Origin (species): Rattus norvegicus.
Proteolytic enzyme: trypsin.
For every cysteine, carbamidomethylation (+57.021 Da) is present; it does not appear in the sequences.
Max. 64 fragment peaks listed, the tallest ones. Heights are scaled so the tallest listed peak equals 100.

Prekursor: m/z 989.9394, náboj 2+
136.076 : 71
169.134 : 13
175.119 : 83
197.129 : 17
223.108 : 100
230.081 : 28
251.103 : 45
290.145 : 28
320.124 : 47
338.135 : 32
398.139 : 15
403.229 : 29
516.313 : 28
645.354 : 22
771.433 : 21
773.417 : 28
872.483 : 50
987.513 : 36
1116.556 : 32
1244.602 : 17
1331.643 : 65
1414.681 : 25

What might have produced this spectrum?
#1 SYSYM[Oxidation]SQEDVQELLDR	0.99

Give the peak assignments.
175.119 = y1 +R | 290.145 = y2 +D | 403.229 = y3 +L | 516.313 = y4 +L | 645.354 = y5 +E | 773.417 = y6 +Q | 872.483 = y7 +V | 987.513 = y8 +D | 1116.556 = y9 +E | 1244.602 = y10 +Q | 1331.643 = y11 +S | 251.103 = b2 +SY | 338.135 = b3 +S | 1414.681 = y12-CH4SO | 320.124 = b3-H2O | 223.108 = a2 | 398.139 = internal SYM[Oxidation] | 136.076 = imm. Y

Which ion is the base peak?
m/z 223.108 is assigned as a2, that is, the first 2 residues (SY), charge 1+, minus CO.